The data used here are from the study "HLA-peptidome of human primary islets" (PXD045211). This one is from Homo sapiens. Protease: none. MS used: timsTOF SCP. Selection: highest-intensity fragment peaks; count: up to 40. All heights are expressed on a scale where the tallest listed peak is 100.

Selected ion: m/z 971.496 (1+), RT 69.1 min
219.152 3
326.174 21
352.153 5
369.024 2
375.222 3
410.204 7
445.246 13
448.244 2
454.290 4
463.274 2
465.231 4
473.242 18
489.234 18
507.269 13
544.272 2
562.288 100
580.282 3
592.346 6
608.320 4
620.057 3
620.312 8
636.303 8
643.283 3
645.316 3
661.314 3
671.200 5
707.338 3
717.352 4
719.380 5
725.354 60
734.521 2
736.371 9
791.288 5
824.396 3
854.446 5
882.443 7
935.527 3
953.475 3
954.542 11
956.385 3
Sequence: FVYPLDFA
Probability: 99%
Next best: -
Calculated monoisotopic mass: 970.4800 Da | Share of listed intensity explained: 71% | Backbone bonds with an ion: 6 of 7 | Observed mass: 970.489 Da | Order taken from the database: D6-F7
Explained peaks:
y3: 352.153
y4: 465.231
y5: 562.288
y6: 725.354
y7: 824.396
b3: 410.204
b4: 507.269
b7: 882.443
y5-H2O: 544.272
y6-H2O: 707.338
b4-H2O: 489.234
b6-H2O: 717.352
a2: 219.152
a7: 854.446
precursor-H2O: 953.475
int(PLD): 326.174
int(PLDF): 473.242